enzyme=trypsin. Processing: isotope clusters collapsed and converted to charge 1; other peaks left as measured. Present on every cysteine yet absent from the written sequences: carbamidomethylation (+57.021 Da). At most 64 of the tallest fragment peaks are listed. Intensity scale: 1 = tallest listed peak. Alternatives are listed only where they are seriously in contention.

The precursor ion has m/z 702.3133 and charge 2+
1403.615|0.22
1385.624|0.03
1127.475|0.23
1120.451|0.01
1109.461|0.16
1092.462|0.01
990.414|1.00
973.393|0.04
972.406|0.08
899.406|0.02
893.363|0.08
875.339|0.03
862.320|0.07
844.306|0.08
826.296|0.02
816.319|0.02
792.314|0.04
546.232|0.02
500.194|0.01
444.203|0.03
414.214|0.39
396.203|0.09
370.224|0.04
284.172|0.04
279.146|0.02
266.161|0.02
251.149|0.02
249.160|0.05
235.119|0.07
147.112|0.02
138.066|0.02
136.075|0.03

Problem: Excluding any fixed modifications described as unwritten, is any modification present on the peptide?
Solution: Nope.

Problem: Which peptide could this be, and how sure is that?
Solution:
1. YLHPTCTSCHK (confidence 0.99)

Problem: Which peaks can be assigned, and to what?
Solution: 147.112: y1, 284.172: y2, 444.203: y3, 792.314: y6, 893.363: y7, 990.414: y8, 1127.475: y9, 414.214: b3, 1120.451: b9, 266.161: y2-H2O, 972.406: y8-H2O, 973.393: y8-NH3, 1109.461: y9-H2O, 396.203: b3-H2O, 249.160: a2, 1092.462: a9, 1403.615: prec, 235.119: internal HP, 251.149: internal LH, 136.075: immonium Y

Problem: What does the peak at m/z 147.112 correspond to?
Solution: Ion y1 is the peak at m/z 147.112: the last residue (K), charge 1+.

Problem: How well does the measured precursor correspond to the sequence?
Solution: Compared with the calculated m/z (702.3134), the error amounts to -0.1 ppm.

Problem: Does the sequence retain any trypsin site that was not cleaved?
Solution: It has none.